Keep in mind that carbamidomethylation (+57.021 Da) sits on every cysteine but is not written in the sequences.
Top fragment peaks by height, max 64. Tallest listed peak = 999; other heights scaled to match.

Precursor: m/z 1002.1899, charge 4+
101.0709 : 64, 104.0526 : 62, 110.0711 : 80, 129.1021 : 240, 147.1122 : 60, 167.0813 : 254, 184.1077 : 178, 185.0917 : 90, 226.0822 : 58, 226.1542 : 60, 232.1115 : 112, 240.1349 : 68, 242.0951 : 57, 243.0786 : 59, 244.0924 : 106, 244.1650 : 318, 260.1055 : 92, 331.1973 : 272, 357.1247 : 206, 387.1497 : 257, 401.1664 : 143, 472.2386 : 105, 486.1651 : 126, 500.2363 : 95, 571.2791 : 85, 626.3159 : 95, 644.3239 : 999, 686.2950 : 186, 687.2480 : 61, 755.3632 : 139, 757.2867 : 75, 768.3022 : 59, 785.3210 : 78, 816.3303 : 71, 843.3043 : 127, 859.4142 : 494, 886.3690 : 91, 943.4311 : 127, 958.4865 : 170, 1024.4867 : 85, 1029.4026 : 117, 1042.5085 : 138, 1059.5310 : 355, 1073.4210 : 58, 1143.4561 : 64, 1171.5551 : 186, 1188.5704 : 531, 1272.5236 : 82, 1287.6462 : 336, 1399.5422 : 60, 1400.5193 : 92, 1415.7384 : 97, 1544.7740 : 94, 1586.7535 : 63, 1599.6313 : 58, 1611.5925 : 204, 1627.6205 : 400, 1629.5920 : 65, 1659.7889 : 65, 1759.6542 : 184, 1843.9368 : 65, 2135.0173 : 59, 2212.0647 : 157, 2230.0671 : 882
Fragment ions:
y1 +K: 147.1122
y2 +P: 244.1650
y3 +S: 331.1973
y6 +PSE: 644.3239
y8 +SQ: 859.4142
y9 +V: 958.4865
y10 +T: 1059.5310
y11 +E: 1188.5704
y12 +V: 1287.6462
y13 +K: 1415.7384
y14 +E: 1544.7740
y15 +D: 1659.7889
y17 +LA: 1843.9368
y21: 2230.0671
b2 +QM: 260.1055
y1-H2O: 129.1021
y2-H2O: 226.1542
y6-H2O: 626.3159
y7-NH3: 755.3632
y10-NH3: 1042.5085
y11-NH3: 1171.5551
y21-H2O: 2212.0647
b2-H2O: 242.0951
b2-NH3: 243.0786
b3-NH3: 357.1247
b4-NH3: 486.1651
b7-H2O: 785.3210
b8-H2O: 886.3690
b12-H2O: 1399.5422
b12-NH3: 1400.5193
b13-H2O++: 757.2867
b14-H2O: 1627.6205
b15-NH3: 1759.6542
a1: 101.0709
a2: 232.1115
internal PS-H2O: 167.0813
internal PS: 185.0917
internal NE-H2O: 226.0822
internal NE: 244.0924
internal PSSD: 387.1497
internal PSES: 401.1664
internal DEKV: 472.2386
internal PSSDL: 500.2363
Imm-M: 104.0526
Imm-H: 110.0711
Shortlist:
  QMNENSVTHCSENNMPSSDLADEKVETVSQPSESPK (strong, 90%)
Elemental formula: C160H257N47O67S3
Error: -0.1 ppm
Backbone bonds with an ion: 15 of 35
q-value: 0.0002
Measured neutral mass: 4004.730 Da

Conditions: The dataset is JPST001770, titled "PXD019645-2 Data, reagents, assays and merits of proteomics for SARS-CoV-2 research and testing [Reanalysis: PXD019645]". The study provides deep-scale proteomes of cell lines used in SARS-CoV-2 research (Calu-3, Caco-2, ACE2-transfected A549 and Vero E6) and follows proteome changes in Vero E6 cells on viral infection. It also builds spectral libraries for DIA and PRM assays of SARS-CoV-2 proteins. Digested with trypsin. Measurements were performed with Orbitrap Fusion Lumos as the instrument.